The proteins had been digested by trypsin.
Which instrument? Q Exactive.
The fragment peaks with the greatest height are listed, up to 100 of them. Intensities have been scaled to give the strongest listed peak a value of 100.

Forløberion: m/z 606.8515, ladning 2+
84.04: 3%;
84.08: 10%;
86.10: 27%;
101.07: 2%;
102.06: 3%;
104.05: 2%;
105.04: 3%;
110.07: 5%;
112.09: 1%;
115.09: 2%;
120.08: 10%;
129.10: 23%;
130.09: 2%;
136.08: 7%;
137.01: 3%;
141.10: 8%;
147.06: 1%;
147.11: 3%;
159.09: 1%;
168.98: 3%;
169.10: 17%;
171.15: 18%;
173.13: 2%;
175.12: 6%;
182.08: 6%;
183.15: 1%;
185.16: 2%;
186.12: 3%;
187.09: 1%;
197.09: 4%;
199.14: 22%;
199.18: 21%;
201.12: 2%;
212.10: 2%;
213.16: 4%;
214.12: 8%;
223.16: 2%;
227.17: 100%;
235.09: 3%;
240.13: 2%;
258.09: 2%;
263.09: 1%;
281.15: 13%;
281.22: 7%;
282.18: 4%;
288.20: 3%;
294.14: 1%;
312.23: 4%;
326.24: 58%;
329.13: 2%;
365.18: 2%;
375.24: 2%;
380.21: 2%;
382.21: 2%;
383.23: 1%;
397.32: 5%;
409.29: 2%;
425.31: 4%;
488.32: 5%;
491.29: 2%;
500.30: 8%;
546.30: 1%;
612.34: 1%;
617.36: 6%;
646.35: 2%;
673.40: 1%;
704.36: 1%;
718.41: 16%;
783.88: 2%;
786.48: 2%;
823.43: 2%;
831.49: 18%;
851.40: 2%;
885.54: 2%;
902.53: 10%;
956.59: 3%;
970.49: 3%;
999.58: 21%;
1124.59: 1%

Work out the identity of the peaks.
84.04: Imm-E-H2O
86.10: Imm-L/I
102.06: Imm-E
112.09: Imm-R-NH3
175.12: y1
186.12: a2
197.09: b2-NH3
214.12: b2
282.18: int. PAL
288.20: y2
294.14: b3-NH3
365.18: b4-NH3
375.24: y3
382.21: b4
383.23: int. PALT
488.32: y4
491.29: y9-H2O++
500.30: y9++
617.36: y5
718.41: y6
831.49: y7
902.53: y8
999.58: y9

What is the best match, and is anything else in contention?
VNPALTELSLR
Confidence in the match: confident

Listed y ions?
y1, y2, y3, y4, y5, y6, y7, y8 and y9.

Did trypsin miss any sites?
Count: 0.

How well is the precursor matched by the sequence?
Since the calculated m/z is 606.8510, the error works out to +0.9 ppm.